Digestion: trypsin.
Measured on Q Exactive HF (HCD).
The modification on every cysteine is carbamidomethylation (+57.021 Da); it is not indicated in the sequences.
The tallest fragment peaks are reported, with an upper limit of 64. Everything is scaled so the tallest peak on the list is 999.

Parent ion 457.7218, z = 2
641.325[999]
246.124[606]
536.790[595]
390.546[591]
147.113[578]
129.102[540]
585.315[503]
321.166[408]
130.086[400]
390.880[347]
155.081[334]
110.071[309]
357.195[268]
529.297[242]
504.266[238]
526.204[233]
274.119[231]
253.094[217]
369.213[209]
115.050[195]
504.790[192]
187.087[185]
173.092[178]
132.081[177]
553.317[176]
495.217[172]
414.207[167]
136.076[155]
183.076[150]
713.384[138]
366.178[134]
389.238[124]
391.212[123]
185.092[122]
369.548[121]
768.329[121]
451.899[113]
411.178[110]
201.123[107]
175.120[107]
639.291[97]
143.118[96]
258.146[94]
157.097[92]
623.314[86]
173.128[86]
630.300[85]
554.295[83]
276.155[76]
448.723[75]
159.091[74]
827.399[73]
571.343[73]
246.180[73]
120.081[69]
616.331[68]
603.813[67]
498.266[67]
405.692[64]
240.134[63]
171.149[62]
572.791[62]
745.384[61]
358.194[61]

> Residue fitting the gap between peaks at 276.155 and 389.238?
For a gap of 113.083, the match is leucine or isoleucine (L/I), with residue mass 113.084.

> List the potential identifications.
{"SWHDIEK": "very high, 99%"}

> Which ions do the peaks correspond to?
immonium H (110.071); y1-H2O (129.102); y1-NH3 (130.086); y1 (147.113); immonium W (159.091); a2 (246.124); int HD (253.094); y2-H2O (258.146); b2 (274.119); y2 (276.155); y5++ (321.166); int HDI (366.178); y3 (389.238); y6-NH3++ (405.692); b3 (411.178); y6++ (414.207); int HDIE (495.217); y4 (504.266); b4 (526.204); y5-H2O (623.314); b5 (639.291); y5 (641.325); b6 (768.329); y6 (827.399)

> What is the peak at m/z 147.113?
At m/z 147.113: y1, corresponding to the last residue (K), charge 1+.

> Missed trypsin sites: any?
Missed sites: 0.

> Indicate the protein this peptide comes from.
signal-recognition-particle GTPase (F2P81_002909, A0A6A4TLK5), residues 849 to 855 (not unique: other genes encoding it, 2).

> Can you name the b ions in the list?
b2, b3, b4, b5 and b6.